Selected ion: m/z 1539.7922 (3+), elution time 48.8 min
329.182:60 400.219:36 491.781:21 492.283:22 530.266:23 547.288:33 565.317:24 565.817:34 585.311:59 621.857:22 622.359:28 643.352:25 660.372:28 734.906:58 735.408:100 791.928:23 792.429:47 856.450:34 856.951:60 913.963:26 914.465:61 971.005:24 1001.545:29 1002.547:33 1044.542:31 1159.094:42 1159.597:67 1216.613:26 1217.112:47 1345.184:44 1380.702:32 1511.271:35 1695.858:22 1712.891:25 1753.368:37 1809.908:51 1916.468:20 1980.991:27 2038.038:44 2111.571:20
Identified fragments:
585.311,y5
491.781,y8++ +QLR
565.317,y9++ +F
621.857,y10++ +L
734.906,y12++ +PE
791.928,y13++ +N
856.450,y14++ +E
913.963,y15++ +D
329.182,b3 +TNI
400.219,b4 +A
547.288,b5 +F
660.372,b6 +L
1001.545,b9 +QNV
530.266,b5-NH3
643.352,b6-NH3
492.283,y8++ iso1
622.359,y10++ iso1
735.408,y12++ iso1
856.951,y14++ iso1
1002.547,b9 iso1
Sequences that fit:
1) TNIAFLQNVLNNQQFLAGTVDTQFIDENPELFQLRPAQNR (confidence 0.90)
Chemical formula: C205H318N58O64 | Calculated monoisotopic mass: 4616.3412 Da | Precursor error: +2.9 ppm | Share of listed intensity explained: 50% | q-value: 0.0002 | From protein: Pyruvate carboxylase, mitochondrial (PC, P11498) | Precursor neutral mass: 4616.355 Da

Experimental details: Source species: Homo sapiens. Conditions of this sample: strain: HepG2; material: cells; genotype: overexpression of Flag/SBP-tagged PHF2; extract: streptavidin affinity pull-down; treatment: bait: Flag/SBP-PHF2. The digest was prepared with trypsin. Instrument: Q Exactive; fragmentation: HCD.